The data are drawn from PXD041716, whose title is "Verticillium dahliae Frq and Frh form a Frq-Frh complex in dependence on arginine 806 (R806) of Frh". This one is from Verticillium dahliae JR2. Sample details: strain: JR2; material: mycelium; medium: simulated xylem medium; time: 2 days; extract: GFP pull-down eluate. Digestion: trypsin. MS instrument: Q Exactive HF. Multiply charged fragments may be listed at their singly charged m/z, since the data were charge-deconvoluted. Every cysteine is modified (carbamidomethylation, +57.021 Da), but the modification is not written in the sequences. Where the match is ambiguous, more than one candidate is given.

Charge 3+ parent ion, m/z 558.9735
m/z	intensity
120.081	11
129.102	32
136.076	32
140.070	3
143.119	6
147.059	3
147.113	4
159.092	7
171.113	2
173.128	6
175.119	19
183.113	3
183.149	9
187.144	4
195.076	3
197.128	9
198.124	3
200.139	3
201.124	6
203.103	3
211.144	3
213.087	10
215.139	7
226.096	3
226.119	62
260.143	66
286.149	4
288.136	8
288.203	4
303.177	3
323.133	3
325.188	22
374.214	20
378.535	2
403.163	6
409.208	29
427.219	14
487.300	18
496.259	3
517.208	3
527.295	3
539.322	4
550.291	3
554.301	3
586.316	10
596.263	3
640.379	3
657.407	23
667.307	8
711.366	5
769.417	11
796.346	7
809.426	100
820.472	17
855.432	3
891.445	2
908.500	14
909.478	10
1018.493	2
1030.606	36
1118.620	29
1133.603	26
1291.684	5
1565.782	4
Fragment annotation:
* 175.119 = y1+ +R
* 303.177 = y2+ +Q
* 374.214 = y3+ +A
* 487.300 = y4+ +L
* 657.407 = y6+ +VA
* 820.472 = y7+ +Y
* 1030.606 = y9+ +PL
* 288.136 = b2+ +[Carbamyl]-MI
* 403.163 = b3+ +D
* 517.208 = b4+ +N
* 855.432 = b7+ +KPL
* 1018.493 = b8+ +Y
* 286.149 = y2-NH3+
* 640.379 = y6-NH3+
* 550.291 = b9-H2O++
* 147.059 = a1+
* 260.143 = a2+
* 136.076 = imm(Y)
Top hit: [Carbamyl]-MIDNKPLYVALAQR
Match confidence: 90%
Modifications: carbamylation on the N-terminus; Precursor error: +3.8 ppm; Share of listed intensity explained: 34%; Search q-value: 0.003; Order taken from the database: M1-I2, P6-L7, V9-A10